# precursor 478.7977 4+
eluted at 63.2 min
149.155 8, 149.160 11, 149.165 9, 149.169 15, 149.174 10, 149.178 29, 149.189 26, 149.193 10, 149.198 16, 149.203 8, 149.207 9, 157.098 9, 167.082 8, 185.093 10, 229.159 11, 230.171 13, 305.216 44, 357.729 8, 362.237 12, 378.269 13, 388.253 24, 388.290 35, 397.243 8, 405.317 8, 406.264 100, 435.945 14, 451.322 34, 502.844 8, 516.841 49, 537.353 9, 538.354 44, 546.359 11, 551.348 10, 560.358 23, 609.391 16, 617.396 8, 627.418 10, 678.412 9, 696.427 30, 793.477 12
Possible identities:
  [+304.2071]-TPPK[+304.2071]SPSASK[+304.2071] (secure)
Modified residues: a TMTpro tag on the N-terminus, a TMTpro tag on K4 and a TMTpro tag on K10 | Intensity explained: 59% | Bond coverage: 7 of 9 | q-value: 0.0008 | Protein match: Microtubule-associated protein tau (Mapt, P10637) | Species: Mus musculus | Measured neutral mass: 1911.162 Da | Order not fixed by the main ion series: P2-K4
Interpreted peaks:
m/z 157.098: int(SP-CO)
m/z 167.082: int(SP-H2O)
m/z 185.093: int(SP)
m/z 305.216: intact tag
m/z 378.269: a1
m/z 397.243: y5 2+
m/z 406.264: b1
m/z 451.322: y1
m/z 516.841: b4 2+
m/z 538.354: y2
m/z 551.348: b5-H2O 2+
m/z 560.358: b5 2+
m/z 609.391: y3
m/z 617.396: int(PK[+304.2071]S)
m/z 627.418: int(PPK[+304.2071])
m/z 678.412: y4-H2O
m/z 696.427: y4
m/z 793.477: y5

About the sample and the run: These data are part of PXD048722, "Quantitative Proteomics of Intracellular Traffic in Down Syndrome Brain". This sample is of Mus musculus origin. Sample conditions: strain: Ts65Dn x B6C3F1 offspring; material: cerebral cortex synaptic fraction; extract: Triton-insoluble synaptic fraction. Protein cleavage by trypsin. Acquisition was done on Orbitrap Fusion.